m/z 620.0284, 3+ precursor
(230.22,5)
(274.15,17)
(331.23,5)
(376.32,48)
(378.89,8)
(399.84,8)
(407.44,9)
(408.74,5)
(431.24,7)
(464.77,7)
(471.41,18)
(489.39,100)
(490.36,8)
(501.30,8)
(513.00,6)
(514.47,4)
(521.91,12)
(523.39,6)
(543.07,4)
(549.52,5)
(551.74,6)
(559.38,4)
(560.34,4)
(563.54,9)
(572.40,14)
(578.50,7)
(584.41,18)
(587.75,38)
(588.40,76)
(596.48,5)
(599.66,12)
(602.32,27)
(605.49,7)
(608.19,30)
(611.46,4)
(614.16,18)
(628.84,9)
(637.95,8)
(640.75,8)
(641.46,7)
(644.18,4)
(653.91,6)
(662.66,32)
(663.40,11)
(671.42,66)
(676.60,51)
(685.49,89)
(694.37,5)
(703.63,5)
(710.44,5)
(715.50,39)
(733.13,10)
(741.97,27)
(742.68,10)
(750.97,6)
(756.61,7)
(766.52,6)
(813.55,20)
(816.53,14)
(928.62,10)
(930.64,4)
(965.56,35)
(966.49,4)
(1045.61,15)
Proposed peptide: (tmt)-GDVTITNDGAT(-h2o)ILK(tmt)
Match probability: 45%
Next best: anything else [55%]
Fragment ions: 376.32 -> y1 | 489.39 -> y2 | 685.49 -> y4 | 756.61 -> y5 | 378.89 -> y5^2+ | 813.55 -> y6 | 407.44 -> y6^2+ | 928.62 -> y7 | 464.77 -> y7^2+ | 521.91 -> y8^2+ | 572.40 -> y9^2+ | 501.30 -> b3 | 602.32 -> b4 | 715.50 -> b5 | 816.53 -> b6 | 930.64 -> b7 | 1045.61 -> b8 | 523.39 -> b8^2+ | 587.75 -> b10^2+ | 741.97 -> b13^2+ | 471.41 -> y2-H2O | 563.54 -> y9-H2O^2+ | 676.60 -> b12-H2O^2+ | 733.13 -> b13-H2O^2+ | 584.41 -> b4-H2O or y3-H2O | 628.84 -> b11^2+ or y10^2+ | 614.16 -> parent-H2O^3+ | 490.36 -> y2 M+1

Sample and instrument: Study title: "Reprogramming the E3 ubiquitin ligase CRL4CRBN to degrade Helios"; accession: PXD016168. Derived from Homo sapiens. The digestion used trypsin. The peptide ions were fragmented by CID; the mass spectrometer was Orbitrap Fusion Lumos. Fragment masses are of low resolution, good to about 0.5 m/z.